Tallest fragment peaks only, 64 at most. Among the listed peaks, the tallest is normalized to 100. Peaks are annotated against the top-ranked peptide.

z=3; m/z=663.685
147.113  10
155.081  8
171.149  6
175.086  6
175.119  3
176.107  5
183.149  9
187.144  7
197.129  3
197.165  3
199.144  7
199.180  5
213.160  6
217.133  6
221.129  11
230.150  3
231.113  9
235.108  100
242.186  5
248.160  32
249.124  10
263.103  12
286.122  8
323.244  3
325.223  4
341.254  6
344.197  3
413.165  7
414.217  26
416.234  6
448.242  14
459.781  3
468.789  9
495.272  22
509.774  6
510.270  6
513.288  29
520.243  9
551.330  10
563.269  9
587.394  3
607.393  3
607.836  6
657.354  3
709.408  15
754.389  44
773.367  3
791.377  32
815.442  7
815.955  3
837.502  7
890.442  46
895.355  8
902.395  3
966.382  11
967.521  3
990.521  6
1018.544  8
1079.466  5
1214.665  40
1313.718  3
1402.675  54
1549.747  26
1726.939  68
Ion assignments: [(147.113, "y1"), (248.160, "y2"), (448.242, "y4"), (563.269, "y5"), (791.377, "y7"), (890.442, "y8"), (1018.544, "y9"), (509.774, "y9++"), (1214.665, "y11"), (607.836, "y11++"), (815.442, "y15++"), (1726.939, "y16"), (263.103, "b2"), (230.150, "y2-H2O"), (773.367, "y7-H2O"), (235.108, "a2"), (155.081, "int PG"), (197.129, "int VP"), (286.122, "int PGM"), (325.223, "int KVP"), (414.217, "int PGMK"), (416.234, "int GMKV"), (513.288, "int PGMKV")]
Ranked matches:
1. DFPGMKVPVKVEVDAETK (confidence 99%)
Explained intensity: 56%; Bonds covered: 10 of 17; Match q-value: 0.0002; Source protein: Large ribosomal subunit protein uL11 (rpl11p, A0A060HVY1); Species: Nitrososphaera viennensis; Measured neutral mass: 1988.033 Da

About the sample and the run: The origin of the sample is Nitrososphaera viennensis EN76. Sample conditions: strain: EN76; material: cells; treatment: copper limitation (TETA chelator); time: 13 days; extract: TRIzol protein extract. The digestion used trypsin. The spectra were recorded on Q Exactive Plus. Charge deconvolution was applied to those fragments whose charge was readable.